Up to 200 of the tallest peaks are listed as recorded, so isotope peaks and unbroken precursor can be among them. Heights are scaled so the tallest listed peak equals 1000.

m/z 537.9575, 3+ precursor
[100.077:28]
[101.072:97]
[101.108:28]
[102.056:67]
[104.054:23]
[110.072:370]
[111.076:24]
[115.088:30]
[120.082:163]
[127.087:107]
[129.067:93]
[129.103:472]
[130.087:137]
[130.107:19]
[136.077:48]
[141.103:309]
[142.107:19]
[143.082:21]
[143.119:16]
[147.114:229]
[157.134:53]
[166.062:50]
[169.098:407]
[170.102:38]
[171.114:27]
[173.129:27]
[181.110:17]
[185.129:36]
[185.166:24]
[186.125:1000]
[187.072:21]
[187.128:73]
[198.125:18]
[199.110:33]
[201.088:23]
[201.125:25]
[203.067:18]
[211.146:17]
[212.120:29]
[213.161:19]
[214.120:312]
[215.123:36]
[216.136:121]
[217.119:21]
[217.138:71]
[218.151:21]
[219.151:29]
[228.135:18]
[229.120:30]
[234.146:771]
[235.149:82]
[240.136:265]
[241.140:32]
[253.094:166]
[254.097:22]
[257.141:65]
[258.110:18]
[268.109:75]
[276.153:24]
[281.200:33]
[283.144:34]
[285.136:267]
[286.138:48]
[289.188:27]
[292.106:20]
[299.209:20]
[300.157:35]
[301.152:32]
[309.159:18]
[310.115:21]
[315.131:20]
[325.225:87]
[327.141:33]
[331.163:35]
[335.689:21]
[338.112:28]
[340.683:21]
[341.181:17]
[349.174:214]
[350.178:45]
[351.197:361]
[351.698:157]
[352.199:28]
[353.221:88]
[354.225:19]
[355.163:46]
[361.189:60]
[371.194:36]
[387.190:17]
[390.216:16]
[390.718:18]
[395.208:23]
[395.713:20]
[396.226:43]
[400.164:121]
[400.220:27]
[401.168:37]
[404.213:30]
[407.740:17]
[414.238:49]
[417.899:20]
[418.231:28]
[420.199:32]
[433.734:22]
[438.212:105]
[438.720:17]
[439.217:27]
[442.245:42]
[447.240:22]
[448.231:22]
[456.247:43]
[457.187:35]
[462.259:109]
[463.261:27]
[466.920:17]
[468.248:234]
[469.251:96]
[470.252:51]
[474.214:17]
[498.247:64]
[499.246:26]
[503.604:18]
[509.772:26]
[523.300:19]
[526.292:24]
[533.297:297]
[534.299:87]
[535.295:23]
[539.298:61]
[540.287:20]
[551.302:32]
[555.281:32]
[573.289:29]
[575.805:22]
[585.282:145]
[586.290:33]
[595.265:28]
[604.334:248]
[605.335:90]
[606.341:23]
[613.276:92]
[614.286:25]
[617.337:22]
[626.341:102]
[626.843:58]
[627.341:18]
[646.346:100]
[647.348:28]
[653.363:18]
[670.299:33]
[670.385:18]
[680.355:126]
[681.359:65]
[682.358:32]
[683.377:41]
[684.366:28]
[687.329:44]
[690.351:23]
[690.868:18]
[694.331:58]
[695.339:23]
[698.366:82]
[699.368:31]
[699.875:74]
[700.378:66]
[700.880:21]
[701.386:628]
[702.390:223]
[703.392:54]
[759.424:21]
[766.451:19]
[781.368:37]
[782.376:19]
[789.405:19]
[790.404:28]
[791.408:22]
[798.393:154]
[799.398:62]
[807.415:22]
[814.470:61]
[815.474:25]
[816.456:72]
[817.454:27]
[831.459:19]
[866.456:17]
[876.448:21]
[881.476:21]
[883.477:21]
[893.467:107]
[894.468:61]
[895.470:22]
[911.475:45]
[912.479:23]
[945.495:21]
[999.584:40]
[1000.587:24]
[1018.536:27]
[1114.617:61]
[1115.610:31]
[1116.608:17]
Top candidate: NVFHDGKLPAAIDSK
Estimated confidence: near certain, 99%
PTMs: none
Explained intensity: 79%
Backbone bonds with an ion: 13 of 14
From protein: Citrate synthase (CIT1, A0A1D8PSH3)
Measured neutral mass: 1610.851 Da
Order taken from the database: N1-V2
Assigned peaks:
| m/z | ion |
|---|---|
| 101.108 | imm K |
| 110.072 | imm H |
| 111.076 | imm H 13C |
| 115.088 | int(AA-CO) |
| 120.082 | imm F |
| 129.103 | y1-H2O |
| 130.087 | y1-NH3 |
| 130.107 | y1-H2O 13C |
| 141.103 | int(PA-CO) |
| 142.107 | int(PA-CO) 13C |
| 143.082 | int(AA) |
| 147.114 | y1 |
| 157.134 | int(AI-CO) |
| 169.098 | int(PA) |
| 170.102 | int(PA) 13C |
| 185.129 | int(AI) |
| 186.125 | a2 |
| 187.128 | a2 13C |
| 201.125 | int(ID-CO) |
| 203.067 | int(DS) |
| 211.146 | int(LP) |
| 214.120 | b2 |
| 215.123 | b2 13C |
| 216.136 | y2-H2O |
| 217.119 | y2-NH3 |
| 229.120 | int(ID) |
| 234.146 | y2 |
| 235.149 | y2 13C |
| 240.136 | int(PAA) |
| 241.140 | int(PAA) 13C |
| 253.094 | int(HD) |
| 254.097 | int(HD) 13C |
| 257.141 | int(FH-CO) |
| 285.136 | int(FH) |
| 286.138 | int(FH) 13C |
| 299.209 | int(GKL) |
| 300.157 | int(AID) |
| 301.152 | int(DGK) |
| 310.115 | int(HDG) |
| 327.141 | b6-NH3²⁺ |
| 331.163 | y3-H2O |
| 349.174 | y3 |
| 350.178 | y3 13C |
| 351.197 | y7²⁺ |
| 351.698 | y7²⁺ 13C |
| 352.199 | y7²⁺ 13C2 |
| 353.221 | int(LPAA) |
| 354.225 | int(LPAA) 13C |
| 361.189 | b3 |
| 371.194 | int(AAID) |
| 387.190 | int(AIDS) |
| 400.164 | int(FHD) |
| 401.168 | int(FHD) 13C |
| 407.740 | y8²⁺ |
| 414.238 | int(DGKL) |
| 417.899 | y12³⁺ |
| 438.212 | int(HDGK) |
| 439.217 | int(HDGK) 13C |
| 447.240 | b8-H2O²⁺ |
| 456.247 | b8²⁺ |
| 457.187 | int(FHDG) |
| 462.259 | y4 |
| 463.261 | y4 13C |
| 466.920 | y13³⁺ |
| 468.248 | int(PAAID) |
| 469.251 | int(PAAID) 13C |
| 470.252 | a4 |
| 498.247 | b4 |
| 499.246 | b4 13C |
| 533.297 | y5 |
| 534.299 | y5 13C |
| 540.287 | b10²⁺ |
| 555.281 | int(PAAIDS) |
| 575.805 | b11²⁺ |
| 585.282 | a5 |
| 586.290 | a5 13C |
| 595.265 | b5-H2O |
| 604.334 | y6 |
| 605.335 | y6 13C |
| 606.341 | y6 13C2 |
| 613.276 | b5 |
| 617.337 | y12-H2O²⁺ |
| 626.341 | y12²⁺ |
| 626.843 | y12²⁺ 13C |
| 627.341 | y12²⁺ 13C2 |
| 670.299 | b6 |
| 683.377 | y7-H2O |
| 684.366 | y7-NH3 |
| 690.868 | y13-H2O²⁺ |
| 699.875 | y13²⁺ |
| 700.378 | y13²⁺ 13C |
| 700.880 | y13²⁺ 13C2 |
| 701.386 | y7 |
| 702.390 | y7 13C |
| 703.392 | y7 13C2 |
| 781.368 | b7-NH3 |
| 782.376 | b7-NH3 13C |
| 798.393 | b7 |
| 799.398 | b7 13C |
| 814.470 | y8 |
| 815.474 | y8 13C |
| 893.467 | b8-H2O |
| 894.468 | b8-H2O 13C |
| 895.470 | b8-H2O 13C2 |
| 911.475 | b8 |
| 912.479 | b8 13C |
| 999.584 | y10 |
| 1000.587 | y10 13C |
| 1114.617 | y11 |
Probably co-isolated: GAEGILDEAAK, 2+, precursor 537.28. Ions: b2 129.067, y2 218.151, b3 258.110, y3 289.188, b4 315.131, y4 418.231, y6 646.346, y7 759.424, y8 816.456, y9 945.495

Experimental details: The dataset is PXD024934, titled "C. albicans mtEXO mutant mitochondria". The sample under study is from Candida albicans. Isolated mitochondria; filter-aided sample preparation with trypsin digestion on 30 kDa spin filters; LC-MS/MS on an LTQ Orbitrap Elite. The peptides result from digestion with trypsin. Peptides were fragmented with HCD and the spectra were recorded on LTQ Orbitrap Elite.